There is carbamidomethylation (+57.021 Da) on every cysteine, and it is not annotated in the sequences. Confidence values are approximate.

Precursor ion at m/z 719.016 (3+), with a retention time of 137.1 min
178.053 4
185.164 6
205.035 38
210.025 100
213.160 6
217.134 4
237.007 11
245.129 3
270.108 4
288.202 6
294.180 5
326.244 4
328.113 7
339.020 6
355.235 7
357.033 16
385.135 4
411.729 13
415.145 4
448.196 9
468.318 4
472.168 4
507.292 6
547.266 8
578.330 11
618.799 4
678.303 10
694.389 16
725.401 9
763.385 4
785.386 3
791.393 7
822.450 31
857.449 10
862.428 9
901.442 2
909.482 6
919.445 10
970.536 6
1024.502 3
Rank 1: YFHVMIAGPDDSPFAGGVFK (firm)
PTMs: none; Theoretical neutral mass: 2154.0244 Da; Share of listed intensity explained: 39%; Bonds covered: 13 of 19; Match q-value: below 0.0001; From protein: Ubiquitin-conjugating enzyme E2 13 (ubc-13, Q95XX0); Location: 35-54; Residues whose order the peaks leave open: Y1-H3, P9-D10, G16-V18, F19-K20
Peak assignments: 270.11 internal-GPD; 294.18 y2; 328.11 internal-PDD; 385.14 internal-GPDD; 411.73 y8++; 415.15 internal-PDDS; 448.20 b3; 507.29 y5; 547.27 b4; 578.33 y6; 618.80 y12++; 678.30 b5; 725.40 y7; 791.39 b6; 822.45 y8; 862.43 b7; 901.44 b8-H2O; 909.48 y9; 919.45 b8; 1024.50 y10

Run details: Species: Caenorhabditis elegans. The study asks whether mild iron depletion, through frataxin silencing or the iron chelator bipyridine, protects C. elegans against hypoxia-, age- and proteotoxicity-induced neuromuscular decline, possibly by counteracting ferroptosis. Proteomics of worm lysates was used to examine the mechanism. Experimental condition: material: whole worms; extract: tryptic digest of worm lysate. Enzyme: trypsin. Mass spectrometer used: Q Exactive.